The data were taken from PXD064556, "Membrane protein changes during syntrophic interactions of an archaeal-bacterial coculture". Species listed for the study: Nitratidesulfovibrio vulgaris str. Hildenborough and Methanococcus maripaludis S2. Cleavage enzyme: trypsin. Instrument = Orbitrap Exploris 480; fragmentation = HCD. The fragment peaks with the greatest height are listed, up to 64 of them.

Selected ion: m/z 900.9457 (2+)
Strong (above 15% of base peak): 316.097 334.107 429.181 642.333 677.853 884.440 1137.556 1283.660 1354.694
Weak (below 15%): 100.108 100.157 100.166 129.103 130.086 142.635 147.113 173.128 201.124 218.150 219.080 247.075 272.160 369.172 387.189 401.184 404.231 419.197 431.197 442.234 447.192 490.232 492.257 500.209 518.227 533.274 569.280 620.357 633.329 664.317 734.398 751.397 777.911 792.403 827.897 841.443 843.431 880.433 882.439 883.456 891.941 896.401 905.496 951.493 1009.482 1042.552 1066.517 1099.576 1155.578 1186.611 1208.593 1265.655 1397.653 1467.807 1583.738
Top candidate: DMSLAPSGHLKMEWAK [0.99]
Mods: none
Chemical formula: C79H125N21O23S2
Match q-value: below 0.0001
From protein: S-inosyl-L-homocysteine hydrolase (ahcY, Q6LYR8)
Precursor neutral mass: 1799.877 Da
Order taken from the database: none
Assignments:
147.11 → y(1)
218.15 → y(2)
404.23 → y(3)
533.27 → y(4)
664.32 → y(5)
792.40 → y(6)
905.50 → y(7)
1042.55 → y(8)
1099.58 → y(9)
1186.61 → y(10)
1283.66 → y(11)
642.33 → y(11)++
1354.69 → y(12)
677.85 → y(12)++
734.40 → y(13)++
777.91 → y(14)++
843.43 → y(15)++
247.08 → b(2)
334.11 → b(3)
447.19 → b(4)
518.23 → b(5)
896.40 → b(9)
1009.48 → b(10)
1397.65 → b(13)
1583.74 → b(14)
827.90 → b(15)++
129.10 → y(1)-H2O
130.09 → y(1)-NH3
201.12 → y(2)-NH3
1265.66 → y(11)-H2O
633.33 → y(11)-H2O++
316.10 → b(3)-H2O
429.18 → b(4)-H2O
219.08 → a(2)
419.20 → a(4)
490.23 → a(5)
891.94 → precursor-H2O++
272.16 → int(SLA)
492.26 → int(PSGHL)
620.36 → int(PSGHLK)